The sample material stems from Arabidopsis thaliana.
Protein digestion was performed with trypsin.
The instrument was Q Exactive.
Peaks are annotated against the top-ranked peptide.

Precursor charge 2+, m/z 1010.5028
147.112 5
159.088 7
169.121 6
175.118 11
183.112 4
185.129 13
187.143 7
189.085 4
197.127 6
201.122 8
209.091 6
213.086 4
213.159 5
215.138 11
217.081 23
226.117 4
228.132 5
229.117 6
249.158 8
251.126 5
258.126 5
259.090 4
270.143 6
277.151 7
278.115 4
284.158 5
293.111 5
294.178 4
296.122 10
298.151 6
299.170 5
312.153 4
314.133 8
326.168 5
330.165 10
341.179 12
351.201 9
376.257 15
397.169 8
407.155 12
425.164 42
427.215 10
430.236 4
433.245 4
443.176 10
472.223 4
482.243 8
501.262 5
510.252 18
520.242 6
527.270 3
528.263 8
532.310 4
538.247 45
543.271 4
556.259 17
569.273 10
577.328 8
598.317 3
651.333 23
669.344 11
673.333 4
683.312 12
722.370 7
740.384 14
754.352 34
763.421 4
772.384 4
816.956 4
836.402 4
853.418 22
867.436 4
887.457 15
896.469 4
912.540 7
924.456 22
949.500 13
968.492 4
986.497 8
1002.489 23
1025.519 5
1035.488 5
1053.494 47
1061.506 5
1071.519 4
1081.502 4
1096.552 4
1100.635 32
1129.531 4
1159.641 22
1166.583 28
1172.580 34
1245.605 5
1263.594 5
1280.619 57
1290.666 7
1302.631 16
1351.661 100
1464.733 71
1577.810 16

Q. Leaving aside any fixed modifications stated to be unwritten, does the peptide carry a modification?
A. No, none to report.

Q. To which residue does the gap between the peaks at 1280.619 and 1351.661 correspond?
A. Peak-to-peak difference 71.042; matches alanine (A), residue mass 71.037.

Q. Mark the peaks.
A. 147.11 -> y1, 185.13 -> IA internal, 189.09 -> SE-CO internal, 209.09 -> b2-H2O, 217.08 -> SE internal, 228.13 -> NI internal, 277.15 -> y2-NH3, 294.18 -> y2, 296.12 -> b3-H2O, 299.17 -> IAN internal, 312.15 -> SEI-H2O internal, 314.13 -> b3, 330.17 -> SEI internal, 351.20 -> y3, 425.16 -> b4-H2O, 427.22 -> PSEI internal, 443.18 -> b4, 482.24 -> y4, 528.26 -> a5, 538.25 -> b5-H2O, 556.26 -> b5, 569.27 -> y5, 651.33 -> b6-H2O, 669.34 -> b6, 683.31 -> y6, 722.37 -> b7-H2O, 740.38 -> b7, 754.35 -> y7, 836.40 -> b8-H2O, 853.42 -> y8, 924.46 -> y9, 949.50 -> b9-H2O, 1035.49 -> y10-H2O, 1053.49 -> y10, 1096.55 -> b10, 1166.58 -> y11, 1263.59 -> y12-NH3, 1280.62 -> y12, 1351.66 -> y13, 1464.73 -> y14, 1577.81 -> y15

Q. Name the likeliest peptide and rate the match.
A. EPSEIIANIEAVANSMGFK, probability 99%

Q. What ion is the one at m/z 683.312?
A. m/z 683.312 is assigned as y6, that is, the last 6 residues (NSMGFK), charge 1+.

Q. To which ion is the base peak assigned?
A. The peak at m/z 1351.661 is assigned to y13, which represents the last 13 residues (ANIEAVANSMGFK), charge 1+.